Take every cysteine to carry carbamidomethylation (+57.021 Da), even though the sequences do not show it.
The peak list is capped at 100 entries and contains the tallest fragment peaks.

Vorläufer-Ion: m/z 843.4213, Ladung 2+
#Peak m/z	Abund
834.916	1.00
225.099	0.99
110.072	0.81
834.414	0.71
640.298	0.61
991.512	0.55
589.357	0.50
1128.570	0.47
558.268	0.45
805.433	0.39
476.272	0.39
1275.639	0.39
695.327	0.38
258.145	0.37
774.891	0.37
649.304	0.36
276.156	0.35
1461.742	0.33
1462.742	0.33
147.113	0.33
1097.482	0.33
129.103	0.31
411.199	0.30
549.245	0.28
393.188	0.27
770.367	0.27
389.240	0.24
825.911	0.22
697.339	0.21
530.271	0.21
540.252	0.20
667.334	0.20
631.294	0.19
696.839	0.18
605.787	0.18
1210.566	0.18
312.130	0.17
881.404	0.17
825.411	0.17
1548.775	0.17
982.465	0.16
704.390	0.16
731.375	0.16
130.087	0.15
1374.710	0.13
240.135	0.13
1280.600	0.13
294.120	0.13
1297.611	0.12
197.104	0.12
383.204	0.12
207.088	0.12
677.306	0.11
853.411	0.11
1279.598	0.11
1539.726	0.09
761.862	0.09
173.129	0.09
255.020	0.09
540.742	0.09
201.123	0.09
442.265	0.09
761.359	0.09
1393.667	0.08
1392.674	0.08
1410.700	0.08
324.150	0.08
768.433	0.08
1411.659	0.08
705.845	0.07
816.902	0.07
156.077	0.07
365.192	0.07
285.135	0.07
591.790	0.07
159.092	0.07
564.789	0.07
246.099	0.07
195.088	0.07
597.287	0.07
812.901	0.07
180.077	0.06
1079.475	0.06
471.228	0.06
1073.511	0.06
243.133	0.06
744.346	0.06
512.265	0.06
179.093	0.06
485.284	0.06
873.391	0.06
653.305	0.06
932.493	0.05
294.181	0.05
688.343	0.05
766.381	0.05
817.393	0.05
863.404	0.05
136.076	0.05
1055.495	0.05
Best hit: HSSVFHWTDLSLEK (confidence 0.99)
Modified residues: none
Formula: C77H112N20O23
Theoretical neutral mass: 1684.8209 Da
Bond coverage: 13 of 13
Protein: Zinc finger protein 644 (ZNF644, Q9H582)
Location: 949-962
Taxon: Homo sapiens
Ion assignments:
immonium H 110.072
y1-18 129.103
y1-17 130.087
y1 147.113
immonium W 159.092
int LS-28 173.129
a2 197.104
int LS 201.123
b2-18 207.088
b2 225.099
int LE 243.133
y2-18 258.145
y2 276.156
int FH 285.135
b3-18 294.120
b3 312.130
a4 383.204
y3 389.240
b4-18 393.188
b4 411.199
y4 476.272
a5 530.271
b5-18 540.252
b9^2 549.245
b5 558.268
y9^2 564.789
y5 589.357
b10^2 605.787
b11-18^2 640.298
b11^2 649.304
a6 667.334
b6 695.327
b12-18^2 696.839
b12-18^2 iso1 697.339
y6 704.390
b12^2 705.845
y12^2 731.375
b13-18^2 761.359
b13-18^2 iso1 761.862
y13-17^2 766.381
b13^2 770.367
y13^2 774.891
y7 805.433
p-18^2 834.414
p-18^2 iso1 834.916
a7 853.411
b7-18 863.404
b7 881.404
y8 991.512
b9-18 1079.475
b9 1097.482
y9 1128.570
b10 1210.566
y10 1275.639
b11-18 1279.598
b11-18 iso1 1280.600
y11 1374.710
b12-18 1392.674
b12-18 iso1 1393.667
y12 1461.742
y12 iso1 1462.742
b13 1539.726
y13 1548.775

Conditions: Derived from Homo sapiens. The digesting enzyme was trypsin. Fragmentation | HCD.